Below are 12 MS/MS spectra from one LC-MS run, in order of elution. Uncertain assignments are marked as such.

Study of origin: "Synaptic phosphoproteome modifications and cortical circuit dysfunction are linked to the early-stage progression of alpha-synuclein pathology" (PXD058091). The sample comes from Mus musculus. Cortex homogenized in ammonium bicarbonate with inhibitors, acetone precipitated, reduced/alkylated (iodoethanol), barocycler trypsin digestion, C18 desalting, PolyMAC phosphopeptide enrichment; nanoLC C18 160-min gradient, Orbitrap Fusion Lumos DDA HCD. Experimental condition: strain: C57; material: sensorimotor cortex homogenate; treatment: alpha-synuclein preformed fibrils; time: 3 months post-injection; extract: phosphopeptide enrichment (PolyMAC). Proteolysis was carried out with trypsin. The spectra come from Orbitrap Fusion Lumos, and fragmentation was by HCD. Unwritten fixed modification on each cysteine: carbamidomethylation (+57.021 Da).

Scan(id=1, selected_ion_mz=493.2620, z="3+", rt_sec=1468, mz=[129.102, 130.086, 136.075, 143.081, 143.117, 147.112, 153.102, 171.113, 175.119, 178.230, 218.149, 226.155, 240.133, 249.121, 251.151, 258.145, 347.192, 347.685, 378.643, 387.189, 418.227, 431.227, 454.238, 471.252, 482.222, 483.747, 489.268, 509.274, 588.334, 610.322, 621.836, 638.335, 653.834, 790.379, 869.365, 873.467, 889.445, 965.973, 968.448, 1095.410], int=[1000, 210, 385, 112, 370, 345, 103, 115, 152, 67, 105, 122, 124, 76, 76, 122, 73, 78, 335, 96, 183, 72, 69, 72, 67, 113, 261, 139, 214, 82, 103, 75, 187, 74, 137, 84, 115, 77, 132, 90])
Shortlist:
1) GLSM[Oxidation]AKEGVVAAAEK with an M+1 precursor, probability 99%
Chemical formula: C62H109N17O22S
Theoretical neutral mass: 1475.7654 Da
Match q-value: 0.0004
Fragment assignments: 129.102 is y1-H2O, 130.086 is y1-NH3, 143.081 is internal-AA, 143.117 is a2, 147.112 is y1, 153.102 is b2-H2O, 171.113 is b2, 240.133 is b3-H2O, 258.145 is b3, 347.192 is y3, 418.227 is y4, 471.252 is y5-H2O, 489.268 is y5, 588.334 is y6, 610.322 is y12²⁺, 621.836 is y13-CH4SO²⁺, 653.834 is y13²⁺, 790.379 is b8, 873.467 is y9, 889.445 is b9

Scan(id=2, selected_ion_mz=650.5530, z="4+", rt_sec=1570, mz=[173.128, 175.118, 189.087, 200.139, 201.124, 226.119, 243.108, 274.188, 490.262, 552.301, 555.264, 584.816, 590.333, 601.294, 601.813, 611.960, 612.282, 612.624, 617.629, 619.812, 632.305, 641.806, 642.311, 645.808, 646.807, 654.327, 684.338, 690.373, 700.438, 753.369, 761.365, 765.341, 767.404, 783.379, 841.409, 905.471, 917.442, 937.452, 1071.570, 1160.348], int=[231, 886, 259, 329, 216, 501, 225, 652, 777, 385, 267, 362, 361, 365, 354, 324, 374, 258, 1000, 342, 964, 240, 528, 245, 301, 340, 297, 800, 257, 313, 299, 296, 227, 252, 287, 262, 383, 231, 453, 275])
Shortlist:
1) KRSEPS[Phospho]PGSSGGVMEQHLVQHDR with an M+1 precursor, probability 65%
2) KRS[Phospho]EPSPGSSGGVMEQHLVQHDR with an M+1 precursor, probability 15%
The doubt is over which residue is modified.
Fragment assignments, assuming the first: 175.118 is y1, 555.264 is y4, 611.960 is y17³⁺, 645.808 is prec-H2O⁴⁺, 646.807 is y10²⁺, 654.327 is y5, 753.369 is y13²⁺, 765.341 is b6, 767.404 is y6, 917.442 is y17²⁺

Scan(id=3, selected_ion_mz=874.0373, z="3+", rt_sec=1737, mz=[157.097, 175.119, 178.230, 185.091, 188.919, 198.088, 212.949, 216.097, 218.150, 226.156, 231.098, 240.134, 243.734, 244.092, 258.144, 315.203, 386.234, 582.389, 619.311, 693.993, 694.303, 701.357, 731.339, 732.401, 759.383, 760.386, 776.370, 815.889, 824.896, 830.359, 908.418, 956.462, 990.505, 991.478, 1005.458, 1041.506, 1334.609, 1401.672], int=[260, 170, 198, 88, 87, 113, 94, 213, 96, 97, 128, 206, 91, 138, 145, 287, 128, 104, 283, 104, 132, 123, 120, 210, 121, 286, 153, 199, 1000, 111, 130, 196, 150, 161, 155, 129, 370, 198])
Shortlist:
1) GASQVS[Phospho]PSEQS[Phospho]PEADEKLSGQATR with an M+1 precursor, probability 70%
2) GASQVS[Phospho]PS[Phospho]EQSPEADEKLSGQATR with an M+1 precursor, probability 15%
The doubt is over which residue is modified.
Fragment assignments, assuming the first: 175.119 is y1, 198.088 is b3-H2O, 216.097 is b3, 240.134 is internal-LSG-H2O, 258.144 is internal-LSG, 619.311 is y6, 701.357 is y13²⁺, 732.401 is y7, 956.462 is y18-H3PO4²⁺, 1005.458 is y18²⁺, 1401.672 is y13

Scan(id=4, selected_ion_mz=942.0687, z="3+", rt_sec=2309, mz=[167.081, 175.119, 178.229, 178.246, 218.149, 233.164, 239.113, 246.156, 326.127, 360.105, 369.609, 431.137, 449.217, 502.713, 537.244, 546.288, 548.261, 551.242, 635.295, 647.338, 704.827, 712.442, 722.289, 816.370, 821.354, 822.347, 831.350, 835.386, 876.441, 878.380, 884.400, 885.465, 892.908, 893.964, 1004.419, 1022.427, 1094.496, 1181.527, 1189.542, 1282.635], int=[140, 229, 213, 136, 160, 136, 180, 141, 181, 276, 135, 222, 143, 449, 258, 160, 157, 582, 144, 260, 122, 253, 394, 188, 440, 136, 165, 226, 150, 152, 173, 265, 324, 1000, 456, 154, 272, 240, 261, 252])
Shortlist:
1) GMHMHQVGGS[Phospho]PPASSTSSCSLTNDVAK with an M+1 precursor, probability 75%
2) GMHMHQVGGSPPASS[Phospho]TSSCSLTNDVAK with an M+1 precursor, probability 5%
3) GMHMHQVGGSPPAS[Phospho]STSSCSLTNDVAK with an M+1 precursor, probability 5%
The doubt is over which residue is modified.
Fragment assignments, assuming the first: 218.149 is y2, 326.127 is b3, 502.713 is b10-H3PO4²⁺, 546.288 is y5, 551.242 is b11-H3PO4²⁺, 635.295 is b13-H3PO4²⁺, 647.338 is y6, 722.289 is b6, 816.370 is b17-H3PO4²⁺, 821.354 is b7, 878.380 is b8, 1004.419 is b10-H3PO4, 1094.496 is y10, 1181.527 is y11

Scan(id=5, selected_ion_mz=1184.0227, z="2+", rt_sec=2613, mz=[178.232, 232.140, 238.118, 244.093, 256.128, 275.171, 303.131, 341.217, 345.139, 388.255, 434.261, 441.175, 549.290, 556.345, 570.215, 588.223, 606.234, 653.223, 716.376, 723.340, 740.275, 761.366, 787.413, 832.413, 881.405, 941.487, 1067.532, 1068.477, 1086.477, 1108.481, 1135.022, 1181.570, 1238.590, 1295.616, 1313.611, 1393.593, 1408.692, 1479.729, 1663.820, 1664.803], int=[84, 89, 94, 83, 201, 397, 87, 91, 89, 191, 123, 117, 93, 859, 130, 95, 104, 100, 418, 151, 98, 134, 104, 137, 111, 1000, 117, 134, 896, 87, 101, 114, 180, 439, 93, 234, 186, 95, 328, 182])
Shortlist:
1) SSSSGAEPSALGGGGGS[Phospho]PGACPALGAK, probability 99%
Chemical formula: C92H152N29O40PS
Theoretical neutral mass: 2366.0210 Da
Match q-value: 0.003
Specificity: one end was not made by the enzyme
Fragment assignments: 238.118 is internal-PSA-H2O, 244.093 is b3-H2O, 256.128 is internal-PSA, 275.171 is y3, 303.131 is internal-SSGA, 345.139 is internal-SGAE, 388.255 is y4, 556.345 is y6, 588.223 is b7-H2O, 606.234 is b7, 716.376 is y7, 787.413 is y8, 832.413 is y20-H3PO4²⁺, 881.405 is y20²⁺, 941.487 is y10, 1067.532 is y12-H3PO4, 1108.481 is y11, 1135.022 is prec-H3PO4²⁺, 1181.570 is y14-H3PO4, 1238.590 is y15-H3PO4, 1295.616 is y16-H3PO4, 1393.593 is y16, 1408.692 is y17-H3PO4, 1479.729 is y18-H3PO4, 1663.820 is y20-H3PO4

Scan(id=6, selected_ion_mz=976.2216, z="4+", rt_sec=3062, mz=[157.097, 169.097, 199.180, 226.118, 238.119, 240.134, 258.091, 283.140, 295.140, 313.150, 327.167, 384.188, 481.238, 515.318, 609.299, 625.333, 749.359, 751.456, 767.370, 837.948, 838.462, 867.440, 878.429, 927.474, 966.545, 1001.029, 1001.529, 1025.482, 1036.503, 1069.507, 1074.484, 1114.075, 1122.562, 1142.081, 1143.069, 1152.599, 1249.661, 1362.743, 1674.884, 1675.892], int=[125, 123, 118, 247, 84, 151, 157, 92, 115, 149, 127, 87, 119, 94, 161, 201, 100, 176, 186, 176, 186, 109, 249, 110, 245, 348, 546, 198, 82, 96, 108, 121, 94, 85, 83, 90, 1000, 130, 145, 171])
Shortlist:
1) GS[Phospho]PGSIQGTPCPGTQLGPQPAASPSQLPADQSPHTLRK with an M+1 precursor, probability 45%
2) GSPGS[Phospho]IQGTPCPGTQLGPQPAASPSQLPADQSPHTLRK with an M+1 precursor, probability 20%
3) GSPGSIQGT[Phospho]PCPGTQLGPQPAASPSQLPADQSPHTLRK with an M+1 precursor, probability 10%
4) GSPGS[Phospho]IQGTPCPGTQLGPQ[Deamidated]PAASPSQLPADQSPHTLRK, probability 5%
Fragment assignments, assuming the first: 169.097 is internal-PA, 226.118 is internal-PQ, 240.134 is internal-PAA, 258.091 is internal-PC, 283.140 is internal-GPQ, 295.140 is internal-PSQ-H2O, 313.150 is internal-PSQ, 327.167 is internal-PAAS, 384.188 is internal-QGTP, 481.238 is b6-H3PO4, 609.299 is b7-H3PO4, 625.333 is y11²⁺, 751.456 is y6, 767.370 is b9-H3PO4, 837.948 is y15²⁺, 966.545 is y8, 1001.029 is y19²⁺, 1001.529 is y19²⁺ M+1, 1142.081 is y22²⁺, 1152.599 is y10, 1249.661 is y11, 1362.743 is y12, 1674.884 is y15, 1675.892 is y15 M+1

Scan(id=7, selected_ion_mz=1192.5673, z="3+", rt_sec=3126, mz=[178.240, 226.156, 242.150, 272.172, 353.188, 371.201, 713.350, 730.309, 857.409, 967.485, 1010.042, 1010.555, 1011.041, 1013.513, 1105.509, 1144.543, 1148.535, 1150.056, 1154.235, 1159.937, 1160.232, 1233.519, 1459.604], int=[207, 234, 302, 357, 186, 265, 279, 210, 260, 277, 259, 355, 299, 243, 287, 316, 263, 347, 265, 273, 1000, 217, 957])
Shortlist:
1) LQES[Phospho]PKLSQAN[Deamidated]GTRDIILAPESCEGSPSSAHSK, probability 50%
2) LQES[Phospho]PKLSQANGTRDIILAPESCEGSPSSAHSK with an M+1 precursor, probability 5%
A deamidated peptide is hard to tell from a heavier isotope of the unmodified one.
Fragment assignments, assuming the first: 226.156 is internal-PK, 242.150 is b2, 353.188 is b3-H2O, 371.201 is y3, 713.350 is y7, 730.309 is y14²⁺, 857.409 is y9, 1010.042 is b19-H3PO4²⁺, 1144.543 is b10-H2O, 1150.056 is y22²⁺, 1233.519 is y12, 1459.604 is y14

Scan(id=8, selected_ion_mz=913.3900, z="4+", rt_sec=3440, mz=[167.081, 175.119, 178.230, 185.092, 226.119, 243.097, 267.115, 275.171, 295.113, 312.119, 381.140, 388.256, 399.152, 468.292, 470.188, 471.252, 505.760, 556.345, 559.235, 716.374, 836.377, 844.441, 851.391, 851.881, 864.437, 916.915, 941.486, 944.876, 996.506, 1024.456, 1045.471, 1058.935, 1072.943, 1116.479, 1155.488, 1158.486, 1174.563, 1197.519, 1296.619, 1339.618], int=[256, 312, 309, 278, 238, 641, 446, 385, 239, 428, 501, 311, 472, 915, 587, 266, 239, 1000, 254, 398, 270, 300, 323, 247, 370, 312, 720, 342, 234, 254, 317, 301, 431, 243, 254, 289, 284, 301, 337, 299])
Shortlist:
1) AESSAATQS[Phospho]PSVSSSSSGAEPSALGGGGGS[Phospho]PGACPALGAK with an M+1 precursor, probability 30%
Fragment assignments: 226.119 is internal-PGA, 275.171 is y3, 388.256 is y4, 471.252 is y10²⁺, 505.760 is y11-H3PO4²⁺, 556.345 is y6, 716.374 is y7, 844.441 is y9, 941.486 is y10

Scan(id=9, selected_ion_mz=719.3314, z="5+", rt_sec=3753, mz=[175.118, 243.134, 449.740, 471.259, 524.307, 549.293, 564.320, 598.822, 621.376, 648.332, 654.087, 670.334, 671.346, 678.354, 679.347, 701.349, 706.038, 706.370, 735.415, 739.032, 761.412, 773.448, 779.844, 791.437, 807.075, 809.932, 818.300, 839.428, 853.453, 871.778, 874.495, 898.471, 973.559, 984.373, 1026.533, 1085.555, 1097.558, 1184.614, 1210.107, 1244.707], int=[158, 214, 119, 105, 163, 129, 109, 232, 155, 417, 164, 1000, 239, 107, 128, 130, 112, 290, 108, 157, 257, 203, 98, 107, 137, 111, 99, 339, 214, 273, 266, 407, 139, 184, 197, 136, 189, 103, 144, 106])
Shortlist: no reliable match

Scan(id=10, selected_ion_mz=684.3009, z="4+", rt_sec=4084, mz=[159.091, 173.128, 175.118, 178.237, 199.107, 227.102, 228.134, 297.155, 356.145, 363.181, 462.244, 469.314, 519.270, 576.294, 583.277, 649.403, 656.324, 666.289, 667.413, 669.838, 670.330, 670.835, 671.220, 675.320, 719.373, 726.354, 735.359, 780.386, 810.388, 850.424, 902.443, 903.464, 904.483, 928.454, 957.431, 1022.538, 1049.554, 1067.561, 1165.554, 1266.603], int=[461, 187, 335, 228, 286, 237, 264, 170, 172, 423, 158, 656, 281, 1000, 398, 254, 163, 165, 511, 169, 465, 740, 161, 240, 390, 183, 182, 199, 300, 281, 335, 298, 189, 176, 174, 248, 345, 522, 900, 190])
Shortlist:
1) ASS[Phospho]KN[Deamidated]DLQSPTEHISDYGFGGVMGR, probability 45%
2) ASSKNDLQS[Phospho]PTEHISDYGFGGVMGR with an M+1 precursor, probability 15%
3) ASS[Phospho]KNDLQ[Deamidated]SPTEHISDYGFGGVMGR, probability 15%
Fragment assignments, assuming the first: 175.118 is y1, 363.181 is y3, 462.244 is y4, 519.270 is y5, 576.294 is y6, 780.386 is y8, 957.431 is b18-H3PO4²⁺

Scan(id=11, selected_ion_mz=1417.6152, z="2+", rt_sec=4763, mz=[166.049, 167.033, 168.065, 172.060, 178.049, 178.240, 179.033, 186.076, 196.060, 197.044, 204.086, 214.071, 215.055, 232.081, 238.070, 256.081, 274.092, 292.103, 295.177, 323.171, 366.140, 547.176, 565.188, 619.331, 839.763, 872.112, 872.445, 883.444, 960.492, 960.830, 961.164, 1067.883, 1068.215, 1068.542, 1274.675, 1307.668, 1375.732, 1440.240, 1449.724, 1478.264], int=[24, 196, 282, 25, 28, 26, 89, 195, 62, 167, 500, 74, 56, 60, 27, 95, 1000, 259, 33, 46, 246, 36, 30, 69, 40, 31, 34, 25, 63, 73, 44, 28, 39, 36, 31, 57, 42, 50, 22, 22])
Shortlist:
1) SSFDYTHDMEAAHMAATAILNLS[Phospho]TR with an M+1 precursor, probability 25%
2) SSFDYTHDMEAAHMAATAILNLST[Phospho]R with an M+1 precursor, probability 15%
3) SSFDYTHDMEAAHMAAT[Phospho]AILNLSTR with an M+1 precursor, probability 10%
4) S[Phospho]SFDYTHDMEAAHMAATAILNLSTR with an M+1 precursor, probability 5%
The doubt is over which residue is modified.
Fragment assignments, assuming the first: 1068.542 is y9

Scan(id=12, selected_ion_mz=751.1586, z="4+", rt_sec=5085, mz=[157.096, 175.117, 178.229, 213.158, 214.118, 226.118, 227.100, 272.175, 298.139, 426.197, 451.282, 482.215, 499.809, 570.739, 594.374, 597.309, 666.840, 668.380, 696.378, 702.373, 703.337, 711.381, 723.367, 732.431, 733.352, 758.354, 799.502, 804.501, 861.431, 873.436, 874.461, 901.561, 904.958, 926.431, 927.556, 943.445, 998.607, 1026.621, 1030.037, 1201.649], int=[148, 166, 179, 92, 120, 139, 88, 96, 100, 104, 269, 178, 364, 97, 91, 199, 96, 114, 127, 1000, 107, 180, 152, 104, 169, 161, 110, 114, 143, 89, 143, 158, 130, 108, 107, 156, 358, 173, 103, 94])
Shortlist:
1) S[Phospho]PGLLSPTFRPGIPSSQTVPPPLPKPPR with an M+1 precursor, probability 35%
2) SPGLLS[Phospho]PTFRPGIPSSQTVPPPLPKPPR with an M+1 precursor, probability 15%
The doubt is over which residue is modified.
Fragment assignments, assuming the first: 175.117 is y1, 272.175 is y2, 451.282 is y8²⁺, 499.809 is y9²⁺, 594.374 is y5, 804.501 is y7, 901.561 is y8, 943.445 is b18-H2O²⁺, 998.607 is y9